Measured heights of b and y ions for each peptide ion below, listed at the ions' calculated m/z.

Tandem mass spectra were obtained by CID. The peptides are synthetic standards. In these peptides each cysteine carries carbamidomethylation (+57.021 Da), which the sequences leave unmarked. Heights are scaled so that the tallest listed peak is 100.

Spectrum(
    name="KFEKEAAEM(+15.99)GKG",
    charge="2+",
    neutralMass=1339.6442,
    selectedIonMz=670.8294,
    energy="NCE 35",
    mz_values=[261.156, 276.171, 405.213, 408.191, 533.248, 533.308, 537.234, 540.755, 569.266, 606.782, 608.271, 633.313, 662.351, 679.308, 733.388, 804.425, 808.351, 933.468, 936.445, 1065.488, 1080.503, 1137.525, 1212.557],
    intensity_values=[4, 1, 10, 8, 25, 25, 8, 5, 10, 39, 10, 100, 33, 16, 5, 7, 18, 18, 16, 11, 11, 14, 11],
    label=["y3", "b2", "b3", "y4", "y10++", "b4", "y5", "b9++", "b10++", "y11++", "y6", "b11++", "b5", "y7", "b6", "b7", "y8", "b8", "y9", "y10", "b9", "b10", "y11"]
)

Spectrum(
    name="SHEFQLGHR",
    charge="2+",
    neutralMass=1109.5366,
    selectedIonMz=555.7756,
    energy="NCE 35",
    mz_values=[175.119, 225.098, 251.108, 305.675, 312.178, 315.138, 354.141, 369.199, 379.209, 400.190, 443.730, 468.720, 482.283, 501.209, 512.260, 610.342, 629.268, 742.352, 757.410, 799.373, 886.453, 936.432, 1023.512],
    intensity_values=[14, 52, 2, 1, 10, 6, 31, 27, 4, 13, 7, 11, 32, 17, 73, 21, 19, 21, 62, 18, 100, 21, 2],
    label=["y1", "b2", "b4++", "y5++", "y2", "b5++", "b3", "y3", "y6++", "b7++", "y7++", "b8++", "y4", "b4", "y8++", "y5", "b5", "b6", "y6", "b7", "y7", "b8", "y8"]
)

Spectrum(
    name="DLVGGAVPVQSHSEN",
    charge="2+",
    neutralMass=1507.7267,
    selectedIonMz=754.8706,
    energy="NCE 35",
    mz_values=[229.118, 262.103, 328.187, 349.135, 385.208, 400.680, 442.230, 449.207, 486.194, 498.741, 513.267, 534.259, 562.770, 573.226, 580.807, 591.281, 612.335, 624.323, 640.815, 688.844, 697.357, 701.285, 709.388, 800.353, 808.456, 897.406, 936.515, 996.474, 1023.547, 1067.512, 1124.533, 1160.606, 1181.555, 1247.638, 1280.623, 1376.680, 1393.707],
    intensity_values=[1, 1, 2, 1, 1, 2, 1, 1, 1, 1, 14, 1, 1, 4, 1, 7, 45, 1, 13, 9, 1, 4, 1, 1, 3, 100, 3, 17, 1, 3, 5, 1, 14, 1, 1, 1, 1],
    label=["b2", "y2", "b3", "y3", "b4", "y7++", "b5", "y8++", "y4", "y9++", "b6", "y10++", "y11++", "y5", "b12++", "y12++", "b7", "b13++", "y13++", "b14++", "y14++", "y6", "b8", "y7", "b9", "y8", "b10", "y9", "b11", "y10", "y11", "b12", "y12", "b13", "y13", "b14", "y14"]
)

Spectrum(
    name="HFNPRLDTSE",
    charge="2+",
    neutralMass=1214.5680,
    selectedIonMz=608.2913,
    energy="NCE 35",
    mz_values=[235.092, 285.135, 326.669, 336.140, 383.211, 399.178, 409.206, 440.725, 451.167, 466.228, 491.249, 496.230, 534.765, 539.762, 564.251, 652.331, 720.352, 765.415, 817.405, 880.442, 931.448, 981.490, 1068.522, 1078.516],
    intensity_values=[4, 54, 2, 4, 2, 8, 1, 41, 1, 1, 9, 1, 39, 4, 4, 3, 3, 2, 52, 8, 100, 2, 4, 44],
    label=["y2", "b2", "b5++", "y3", "b6++", "b3", "y7++", "b7++", "y4", "y8++", "b8++", "b4", "b9++", "y9++", "y5", "b5", "y6", "b6", "y7", "b7", "y8", "b8", "b9", "y9"]
)

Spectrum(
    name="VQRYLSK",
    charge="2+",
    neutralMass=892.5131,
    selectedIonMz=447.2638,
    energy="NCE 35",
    mz_values=[147.113, 228.134, 234.145, 274.153, 330.695, 333.700, 347.229, 374.211, 384.235, 397.730, 510.292, 547.299, 660.383, 666.393, 747.415, 794.452],
    intensity_values=[29, 4, 12, 2, 3, 100, 29, 11, 7, 13, 4, 7, 29, 35, 36, 4],
    label=["y1", "b2", "y2", "b4++", "b5++", "y5++", "y3", "b6++", "b3", "y6++", "y4", "b4", "b5", "y5", "b6", "y6"]
)